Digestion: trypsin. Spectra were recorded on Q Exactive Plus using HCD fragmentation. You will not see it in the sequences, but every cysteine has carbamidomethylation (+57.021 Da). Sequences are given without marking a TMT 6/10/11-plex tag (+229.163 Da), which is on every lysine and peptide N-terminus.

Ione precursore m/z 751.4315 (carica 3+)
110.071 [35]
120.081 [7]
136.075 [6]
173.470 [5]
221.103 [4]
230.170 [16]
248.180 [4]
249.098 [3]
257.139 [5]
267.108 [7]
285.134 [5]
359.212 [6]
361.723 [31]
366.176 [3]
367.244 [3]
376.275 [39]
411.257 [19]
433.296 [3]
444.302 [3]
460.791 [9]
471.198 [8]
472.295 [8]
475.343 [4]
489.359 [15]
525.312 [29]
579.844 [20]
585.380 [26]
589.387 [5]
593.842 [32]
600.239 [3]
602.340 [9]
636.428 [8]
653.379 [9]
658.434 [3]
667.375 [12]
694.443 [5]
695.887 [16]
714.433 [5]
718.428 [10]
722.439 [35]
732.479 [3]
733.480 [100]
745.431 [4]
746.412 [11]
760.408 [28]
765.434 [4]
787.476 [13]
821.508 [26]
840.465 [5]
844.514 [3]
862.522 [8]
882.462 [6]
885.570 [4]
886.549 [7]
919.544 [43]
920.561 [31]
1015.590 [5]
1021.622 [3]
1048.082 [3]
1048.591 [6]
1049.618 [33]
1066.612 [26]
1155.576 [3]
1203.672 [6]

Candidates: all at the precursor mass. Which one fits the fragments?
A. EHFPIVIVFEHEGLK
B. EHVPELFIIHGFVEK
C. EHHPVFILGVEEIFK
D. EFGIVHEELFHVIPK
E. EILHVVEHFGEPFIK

E = EILHVVEHFGEPFIK. Series b and y, matched ions: 4 for A, 2 for B, 3 for C, 2 for D and 25 for E.

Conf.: confident
Fragment annotation: 110.071: imm(H), 120.081: imm(F), 230.170: whole tag, 249.098: EH-H2O internal, 257.139: HF-CO internal, 267.108: EH internal, 285.134: HF internal, 359.212: b1, 361.723: b4(2+), 366.176: VEH internal, 367.244: y4(2+), 376.275: y1, 411.257: b5(2+), 444.302: a2, 460.791: b6(2+), 471.198: EHFG internal, 472.295: b2, 489.359: y2, 525.312: b7(2+), 585.380: b3, 593.842: b8(2+), 602.340: y8(2+), 636.428: y3, 667.375: b9(2+), 694.443: a4, 695.887: b10(2+), 722.439: b4, 733.480: y4, 745.431: prec-H2O(3+), 760.408: b11(2+), 821.508: b5, 844.514: y5-H2O, 862.522: y5, 882.462: b13(2+), 919.544: y6, 1021.622: a7, 1049.618: b7, 1066.612: y7, 1203.672: y8